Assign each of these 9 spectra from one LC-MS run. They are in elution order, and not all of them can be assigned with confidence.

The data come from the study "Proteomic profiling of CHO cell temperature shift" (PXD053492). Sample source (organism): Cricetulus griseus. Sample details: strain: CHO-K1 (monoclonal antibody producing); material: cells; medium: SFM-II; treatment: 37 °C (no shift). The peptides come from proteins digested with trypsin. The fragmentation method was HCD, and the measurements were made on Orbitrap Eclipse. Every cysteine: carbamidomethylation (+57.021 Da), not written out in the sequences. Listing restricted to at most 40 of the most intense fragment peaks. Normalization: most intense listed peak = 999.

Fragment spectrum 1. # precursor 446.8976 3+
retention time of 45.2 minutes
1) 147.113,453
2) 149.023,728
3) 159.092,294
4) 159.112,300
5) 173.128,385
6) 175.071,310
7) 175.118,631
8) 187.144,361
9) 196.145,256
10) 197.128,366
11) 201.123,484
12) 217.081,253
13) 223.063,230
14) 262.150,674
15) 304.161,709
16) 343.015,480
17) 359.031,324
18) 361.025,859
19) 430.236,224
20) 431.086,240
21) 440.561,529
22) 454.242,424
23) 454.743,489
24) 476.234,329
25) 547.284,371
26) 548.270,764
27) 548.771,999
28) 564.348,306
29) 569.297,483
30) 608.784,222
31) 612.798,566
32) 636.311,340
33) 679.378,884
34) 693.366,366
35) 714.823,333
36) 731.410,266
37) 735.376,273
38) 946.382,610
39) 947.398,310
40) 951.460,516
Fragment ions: 175.118 = y1 | 262.150 = y2 | 636.311 = y5 | 735.376 = y6 | 951.460 = y8 | 476.234 = y8²⁺ | 612.798 = y11²⁺ | 201.123 = b2 | 173.128 = a2 | 440.561 = parent-H2O³⁺
What it could be:
#1 ISSVSEVMKDSR with an M+1 precursor (confidence 99%)
Mods: none

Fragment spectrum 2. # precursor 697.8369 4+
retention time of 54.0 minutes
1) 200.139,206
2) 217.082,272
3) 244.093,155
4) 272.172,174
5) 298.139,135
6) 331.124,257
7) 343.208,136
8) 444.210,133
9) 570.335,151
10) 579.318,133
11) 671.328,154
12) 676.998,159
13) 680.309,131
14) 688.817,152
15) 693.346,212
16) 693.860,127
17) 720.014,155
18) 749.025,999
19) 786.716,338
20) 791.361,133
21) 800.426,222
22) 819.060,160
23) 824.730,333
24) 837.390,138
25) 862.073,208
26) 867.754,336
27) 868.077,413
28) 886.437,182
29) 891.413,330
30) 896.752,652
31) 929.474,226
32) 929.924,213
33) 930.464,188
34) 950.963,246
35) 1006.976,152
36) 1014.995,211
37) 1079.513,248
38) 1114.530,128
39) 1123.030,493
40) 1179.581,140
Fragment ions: 272.172 = y2 | 343.208 = y3 | 570.335 = y5 | 800.426 = y7 | 929.474 = y8 | 693.346 = y12²⁺ | 886.437 = y15²⁺ | 950.963 = y16²⁺ | 1014.995 = y17²⁺ | 676.998 = y17³⁺ | 1079.513 = y18²⁺ | 720.014 = y18³⁺ | 1123.030 = y19²⁺ | 749.025 = y19³⁺ | 1179.581 = y20²⁺ | 786.716 = y20³⁺ | 824.730 = y21³⁺ | 867.754 = y22³⁺ | 896.752 = y23³⁺ | 929.924 = b16²⁺ | 1114.530 = y19-NH3²⁺ | 298.139 = b3-H2O | 200.139 = int. KA | 217.082 = int. SE | 244.093 = int. EN | 331.124 = int. SEN | 444.210 = int. SENL
What it could be:
#1 VSENLSEQEEEKAEQKETENLAPR with an M+1 precursor (confidence 98%)
Mods: none

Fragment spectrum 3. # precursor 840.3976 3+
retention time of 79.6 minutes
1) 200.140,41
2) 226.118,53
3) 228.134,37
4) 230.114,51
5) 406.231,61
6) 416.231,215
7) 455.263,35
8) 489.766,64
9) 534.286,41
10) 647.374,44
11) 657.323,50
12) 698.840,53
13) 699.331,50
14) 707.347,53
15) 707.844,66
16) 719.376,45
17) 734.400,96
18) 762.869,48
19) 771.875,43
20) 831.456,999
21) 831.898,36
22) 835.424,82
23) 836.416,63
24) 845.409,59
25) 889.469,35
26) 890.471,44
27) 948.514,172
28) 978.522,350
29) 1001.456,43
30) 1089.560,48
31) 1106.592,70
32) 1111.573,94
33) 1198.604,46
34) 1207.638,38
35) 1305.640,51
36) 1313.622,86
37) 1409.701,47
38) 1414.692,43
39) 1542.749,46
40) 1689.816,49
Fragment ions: 1689.816 = y15 | 845.409 = y15²⁺
What it could be:
#1 LHVYSSAAHFTDVAGREAGESWK with an M+1 precursor (confidence 45%)
#2 NFAMSGGMNPKCQPKHLQSTSAK (confidence 20%)
The evidence is split between these peptides.

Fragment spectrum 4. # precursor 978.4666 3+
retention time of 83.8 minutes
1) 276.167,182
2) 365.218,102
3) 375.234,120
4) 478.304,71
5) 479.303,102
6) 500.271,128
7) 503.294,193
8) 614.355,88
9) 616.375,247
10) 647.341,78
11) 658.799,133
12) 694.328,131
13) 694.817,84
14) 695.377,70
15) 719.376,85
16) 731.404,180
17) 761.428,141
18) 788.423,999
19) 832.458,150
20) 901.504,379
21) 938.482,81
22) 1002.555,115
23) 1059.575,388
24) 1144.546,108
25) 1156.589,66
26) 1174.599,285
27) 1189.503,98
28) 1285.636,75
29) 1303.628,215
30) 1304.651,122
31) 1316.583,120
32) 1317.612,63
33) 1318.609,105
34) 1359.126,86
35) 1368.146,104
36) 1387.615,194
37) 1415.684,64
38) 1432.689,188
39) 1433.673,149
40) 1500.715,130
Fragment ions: 276.167 = y2 | 375.234 = y3 | 503.294 = y4 | 616.375 = y5 | 731.404 = y6 | 788.423 = y7 | 901.504 = y8 | 1002.555 = y9 | 1059.575 = y10 | 1174.599 = y11 | 1303.628 = y12 | 1432.689 = y13 | 500.271 = b5 | 1144.546 = b10 | 1316.583 = b12 | 658.799 = b12²⁺ | 1387.615 = b13 | 1500.715 = b14 | 1156.589 = y11-H2O | 1285.636 = y12-H2O | 1359.126 = y25-NH3²⁺
What it could be:
#1 VVVDSEEKEEGDALEEDGTLGDIQVTR with an M+1 precursor (confidence 99%)
Mods: none

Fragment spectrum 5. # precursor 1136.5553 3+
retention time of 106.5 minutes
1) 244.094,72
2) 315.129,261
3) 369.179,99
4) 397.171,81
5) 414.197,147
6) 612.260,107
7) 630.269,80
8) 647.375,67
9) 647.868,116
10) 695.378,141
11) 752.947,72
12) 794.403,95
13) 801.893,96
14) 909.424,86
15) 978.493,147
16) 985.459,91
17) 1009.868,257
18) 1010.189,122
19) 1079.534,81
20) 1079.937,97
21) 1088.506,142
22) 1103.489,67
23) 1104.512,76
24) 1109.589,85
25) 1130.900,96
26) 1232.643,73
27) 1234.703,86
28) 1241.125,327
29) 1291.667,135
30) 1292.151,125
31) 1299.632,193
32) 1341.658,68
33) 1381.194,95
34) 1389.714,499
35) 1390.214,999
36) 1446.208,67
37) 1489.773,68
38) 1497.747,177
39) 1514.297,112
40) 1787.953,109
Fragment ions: 794.403 = y6 | 909.424 = y7 | 1299.632 = y11 | 1241.125 = y23²⁺ | 1389.714 = y26²⁺ | 1497.747 = y28²⁺ | 244.094 = b2 | 315.129 = b3 | 414.197 = b4 | 630.269 = b6 | 1381.194 = y26-NH3²⁺ | 397.171 = b4-NH3 | 612.260 = b6-H2O | 1130.900 = parent-NH3³⁺ | 1390.214 = y26²⁺ isotope
What it could be:
#1 QDAVSEPVTPASLAALQ(deam)SDVQPVGHDYVEEVR (confidence 45%)
#2 QDAVSEPVTPASLAALQSDVQ(deam)PVGHDYVEEVR (confidence 35%)
The doubt is over which residue is modified.

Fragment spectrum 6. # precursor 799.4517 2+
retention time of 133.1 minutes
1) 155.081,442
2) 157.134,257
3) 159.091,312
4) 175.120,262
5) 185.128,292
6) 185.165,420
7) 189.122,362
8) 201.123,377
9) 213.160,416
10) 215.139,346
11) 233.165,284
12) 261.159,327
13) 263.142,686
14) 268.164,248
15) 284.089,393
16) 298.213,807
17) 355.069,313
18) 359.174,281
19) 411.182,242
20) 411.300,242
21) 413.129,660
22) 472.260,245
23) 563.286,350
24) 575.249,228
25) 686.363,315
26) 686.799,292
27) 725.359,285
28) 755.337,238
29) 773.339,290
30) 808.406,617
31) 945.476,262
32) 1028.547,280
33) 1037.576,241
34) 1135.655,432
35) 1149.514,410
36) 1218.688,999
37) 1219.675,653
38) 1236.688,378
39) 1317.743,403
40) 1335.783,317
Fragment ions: 263.142 = y2 | 185.128 = b2 | 298.213 = b3 | 411.300 = b4 | 1135.655 = b10 | 1236.688 = b11 | 1335.783 = b12 | 1218.688 = b11-H2O | 1317.743 = b12-H2O | 157.134 = a2 | 725.359 = int. PDHYLV
What it could be:
#1 ALLLPDHYLVTVML (confidence 85%)
Mods: none

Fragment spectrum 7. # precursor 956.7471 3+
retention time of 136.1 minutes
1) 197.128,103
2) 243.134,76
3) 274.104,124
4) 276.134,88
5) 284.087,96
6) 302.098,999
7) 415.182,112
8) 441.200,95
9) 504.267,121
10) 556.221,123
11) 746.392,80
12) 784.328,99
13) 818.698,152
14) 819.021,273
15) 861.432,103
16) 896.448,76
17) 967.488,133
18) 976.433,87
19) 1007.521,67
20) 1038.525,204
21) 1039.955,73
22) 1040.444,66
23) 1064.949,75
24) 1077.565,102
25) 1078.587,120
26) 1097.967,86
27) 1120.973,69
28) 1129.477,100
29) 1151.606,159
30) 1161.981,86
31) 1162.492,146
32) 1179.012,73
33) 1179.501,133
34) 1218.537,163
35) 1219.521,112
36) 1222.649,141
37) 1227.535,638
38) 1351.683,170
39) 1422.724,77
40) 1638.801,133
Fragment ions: 504.267 = y4 | 746.392 = y6 | 861.432 = y7 | 976.433 = y8 | 1064.949 = y18²⁺ | 1129.477 = y19²⁺ | 1179.012 = y20²⁺ | 1227.535 = y21²⁺ | 302.098 = b3 | 415.182 = b4 | 243.134 = y2-H2O | 1120.973 = y19-NH3²⁺ | 1218.537 = y21-H2O²⁺ | 284.087 = b3-H2O | 274.104 = a3 | 197.128 = int. PV | 441.200 = int. PVED | 556.221 = int. PVEDD
What it could be:
#1 DGELPVEDDIDLSDVELDDLEKDEL with a calcium ion in place of two protons (+37.947 Da) (unlocalised) (confidence 40%)

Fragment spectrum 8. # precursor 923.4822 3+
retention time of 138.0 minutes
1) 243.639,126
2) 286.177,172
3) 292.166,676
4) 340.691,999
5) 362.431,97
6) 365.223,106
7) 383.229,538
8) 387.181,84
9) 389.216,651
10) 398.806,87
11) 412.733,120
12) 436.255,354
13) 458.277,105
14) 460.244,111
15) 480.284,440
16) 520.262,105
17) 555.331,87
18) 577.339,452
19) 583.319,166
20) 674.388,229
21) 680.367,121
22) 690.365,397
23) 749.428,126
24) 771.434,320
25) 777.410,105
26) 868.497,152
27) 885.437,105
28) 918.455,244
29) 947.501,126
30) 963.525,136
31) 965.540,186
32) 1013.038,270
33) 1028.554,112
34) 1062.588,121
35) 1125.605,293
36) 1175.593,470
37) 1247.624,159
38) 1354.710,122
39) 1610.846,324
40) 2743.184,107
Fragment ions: 947.501 = y16²⁺ | 387.181 = b4 | 583.319 = b6 | 680.367 = b7 | 777.410 = b8 | 749.428 = a8
What it could be:
#1 EASVVPPPPPTTFM(ox)RPPREPAQPPR with an M+1 precursor (confidence 25%)
#2 GGQLQEQLTQQLSQALSSAVAGRLER (confidence 10%)
The evidence is split between these peptides.

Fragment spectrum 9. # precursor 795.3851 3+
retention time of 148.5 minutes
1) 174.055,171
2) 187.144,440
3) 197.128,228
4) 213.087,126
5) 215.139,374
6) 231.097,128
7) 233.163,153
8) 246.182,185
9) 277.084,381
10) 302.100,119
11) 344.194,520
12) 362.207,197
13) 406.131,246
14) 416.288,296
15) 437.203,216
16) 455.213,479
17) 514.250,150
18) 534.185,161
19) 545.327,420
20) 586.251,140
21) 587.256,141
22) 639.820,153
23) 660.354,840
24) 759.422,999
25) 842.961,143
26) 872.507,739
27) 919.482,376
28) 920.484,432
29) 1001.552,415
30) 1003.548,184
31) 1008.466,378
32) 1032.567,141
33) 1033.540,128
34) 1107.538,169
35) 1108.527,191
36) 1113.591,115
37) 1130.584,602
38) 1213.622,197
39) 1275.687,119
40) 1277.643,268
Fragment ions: 246.182 = y2 | 416.288 = y4 | 545.327 = y5 | 660.354 = y6 | 759.422 = y7 | 872.507 = y8 | 1001.552 = y9 | 1130.584 = y10 | 1277.643 = y11 | 215.139 = b2 | 362.207 = b3 | 1008.466 = b8 | 1107.538 = b9 | 1213.622 = y11-CH4SO | 197.128 = b2-H2O | 344.194 = b3-H2O | 187.144 = a2 | 277.084 = int. M(ox)E | 302.100 = int. DEG | 534.185 = int. DAW(diox)E
What it could be:
#1 ITFLDAW(diox)EVM(ox)EELVDEGLVK (confidence 85%)
Mods: dioxidation on W7 and oxidation on M10; From protein: Aldose reductase-related protein 2 (AKR1B8, O08782)